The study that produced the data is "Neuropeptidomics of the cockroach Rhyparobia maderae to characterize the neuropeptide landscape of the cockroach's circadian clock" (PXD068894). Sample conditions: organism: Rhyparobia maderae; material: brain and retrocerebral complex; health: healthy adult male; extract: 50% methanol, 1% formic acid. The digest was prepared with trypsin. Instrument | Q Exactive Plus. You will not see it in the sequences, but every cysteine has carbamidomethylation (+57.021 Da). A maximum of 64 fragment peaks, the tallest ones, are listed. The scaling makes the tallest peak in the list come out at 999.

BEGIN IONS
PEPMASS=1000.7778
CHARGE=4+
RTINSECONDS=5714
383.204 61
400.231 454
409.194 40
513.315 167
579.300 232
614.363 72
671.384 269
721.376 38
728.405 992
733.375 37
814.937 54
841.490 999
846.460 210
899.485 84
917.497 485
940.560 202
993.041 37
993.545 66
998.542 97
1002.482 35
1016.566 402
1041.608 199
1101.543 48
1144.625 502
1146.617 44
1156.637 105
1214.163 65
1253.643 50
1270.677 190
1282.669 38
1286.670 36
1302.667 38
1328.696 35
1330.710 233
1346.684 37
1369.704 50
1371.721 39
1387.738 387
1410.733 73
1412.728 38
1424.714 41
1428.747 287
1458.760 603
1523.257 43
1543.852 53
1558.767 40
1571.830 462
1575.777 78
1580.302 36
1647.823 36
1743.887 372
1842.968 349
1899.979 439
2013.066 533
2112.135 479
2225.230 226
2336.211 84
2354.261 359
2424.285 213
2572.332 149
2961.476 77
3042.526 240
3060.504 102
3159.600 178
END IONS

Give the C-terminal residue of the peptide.
The residue is arginine (R).

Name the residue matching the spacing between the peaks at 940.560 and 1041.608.
The gap is 101.048, which matches threonine (T), residue mass 101.048.

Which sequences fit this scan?
  RHDGLPGLAVQWGAIGDVGIVLEAM(ox)GTNDTVIGGTLPQR: near certain

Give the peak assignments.
841.490: y8
728.405: y7
1458.760: b14
2013.066: b20
1144.625: b11
917.497: b9
2112.135: b21
400.231: y3
1899.979: b19
1016.566: b10
1387.738: b13
1743.887: b17
2354.261: b23
1842.968: b18
1428.747: y14
671.384: y6
3042.526: b30-H2O
1330.710: b12
579.300: b5
2225.230: b22
846.460: b8
940.560: y9
1041.608: y10
1270.677: y12
3159.600: b31
513.315: y4
2572.332: b25
1156.637: y11
3060.504: b30
899.485: b9-H2O
1575.777: y15
1410.733: y14-H2O
614.363: y5
383.204: y3-NH3
814.937: b16++
1253.643: y12-NH3
1369.704: b13-H2O
1558.767: y15-NH3
409.194: b3
1371.721: y13
721.376: b14-NH3++
733.375: b7
1580.302: b31++
1286.670: b25++

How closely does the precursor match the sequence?
Taking 1000.7732 as the calculated m/z, the error equals +4.6 ppm.

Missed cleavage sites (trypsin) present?
1; cleavage was missed after R1.